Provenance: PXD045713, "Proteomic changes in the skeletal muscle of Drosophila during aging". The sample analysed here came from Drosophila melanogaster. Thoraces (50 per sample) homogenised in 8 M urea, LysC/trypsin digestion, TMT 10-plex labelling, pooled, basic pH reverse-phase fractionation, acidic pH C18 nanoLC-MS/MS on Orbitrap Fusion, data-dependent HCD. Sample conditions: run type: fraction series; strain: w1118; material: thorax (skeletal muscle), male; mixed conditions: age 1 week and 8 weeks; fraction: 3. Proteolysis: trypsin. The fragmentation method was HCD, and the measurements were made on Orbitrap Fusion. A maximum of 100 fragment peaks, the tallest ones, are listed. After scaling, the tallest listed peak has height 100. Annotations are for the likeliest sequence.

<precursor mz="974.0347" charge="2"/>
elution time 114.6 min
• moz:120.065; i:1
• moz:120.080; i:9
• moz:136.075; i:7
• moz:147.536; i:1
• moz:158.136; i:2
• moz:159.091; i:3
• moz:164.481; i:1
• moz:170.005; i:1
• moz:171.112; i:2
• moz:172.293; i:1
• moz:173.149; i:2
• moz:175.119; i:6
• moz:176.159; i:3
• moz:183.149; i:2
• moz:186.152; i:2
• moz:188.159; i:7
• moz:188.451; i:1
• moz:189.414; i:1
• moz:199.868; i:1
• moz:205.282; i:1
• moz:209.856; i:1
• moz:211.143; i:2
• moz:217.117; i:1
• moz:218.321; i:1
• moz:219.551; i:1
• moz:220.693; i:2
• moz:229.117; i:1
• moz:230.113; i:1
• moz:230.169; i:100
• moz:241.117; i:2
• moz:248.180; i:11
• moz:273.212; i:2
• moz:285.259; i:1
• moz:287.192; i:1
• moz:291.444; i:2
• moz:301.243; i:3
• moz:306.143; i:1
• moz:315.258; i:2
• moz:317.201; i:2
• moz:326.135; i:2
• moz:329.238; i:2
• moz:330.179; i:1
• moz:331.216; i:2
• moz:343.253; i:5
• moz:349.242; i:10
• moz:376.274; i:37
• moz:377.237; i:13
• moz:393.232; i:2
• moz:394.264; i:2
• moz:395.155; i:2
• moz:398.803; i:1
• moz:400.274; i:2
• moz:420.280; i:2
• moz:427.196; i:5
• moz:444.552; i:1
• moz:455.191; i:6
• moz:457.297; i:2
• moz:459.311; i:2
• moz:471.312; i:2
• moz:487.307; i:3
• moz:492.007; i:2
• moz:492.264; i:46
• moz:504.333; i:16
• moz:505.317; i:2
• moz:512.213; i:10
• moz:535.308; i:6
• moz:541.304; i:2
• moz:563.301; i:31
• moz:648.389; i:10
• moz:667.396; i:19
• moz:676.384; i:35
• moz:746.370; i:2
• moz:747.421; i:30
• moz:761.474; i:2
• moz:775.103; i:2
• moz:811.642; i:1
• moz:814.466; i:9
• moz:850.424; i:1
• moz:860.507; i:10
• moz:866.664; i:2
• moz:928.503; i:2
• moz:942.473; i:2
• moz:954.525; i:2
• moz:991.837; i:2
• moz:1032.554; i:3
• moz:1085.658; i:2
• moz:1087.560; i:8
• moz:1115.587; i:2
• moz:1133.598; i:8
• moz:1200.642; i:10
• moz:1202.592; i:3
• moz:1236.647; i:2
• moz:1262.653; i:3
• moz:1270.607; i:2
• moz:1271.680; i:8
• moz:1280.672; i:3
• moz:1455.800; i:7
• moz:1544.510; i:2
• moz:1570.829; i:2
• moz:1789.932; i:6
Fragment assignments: y1 +K[TMT6plex] 376.274, y2 +Q 504.333, y3 +Y 667.396, y4 +F 814.466, y7 +DGT 1087.560, y8 +L 1200.642, y9 +A 1271.680, y11 +AL 1455.800, y12 +D 1570.829, b1 +[TMT6plex]-F 377.237, b2 +D 492.264, b3 +A 563.301, b4 +L 676.384, b5 +A 747.421, b6 +L 860.507, b8 +DG 1032.554, b9 +T 1133.598, b10 +F 1280.672, y2-NH3 487.307, y6-H2O 954.525, b9-H2O 1115.587, b10-H2O 1262.653, a1 349.242, a3 535.308, a4 648.389, LD internal 229.117, GTF internal 306.143, immonium F 120.080, immonium Y 136.075, tag ion 230.169
Interpretation: [TMT6plex]-FDALALDGTFYQK[TMT6plex]
How sure: 99%
PTMs: a TMT 6/10/11-plex tag on the N-terminus and a TMT 6/10/11-plex tag on K13 | Formula: C86[13C]8H141N17[15N]2O25 | Calculated monoisotopic mass: 1946.0555 Da | Neutral mass: 1946.055 Da | Stretches of unproven order: D7-G8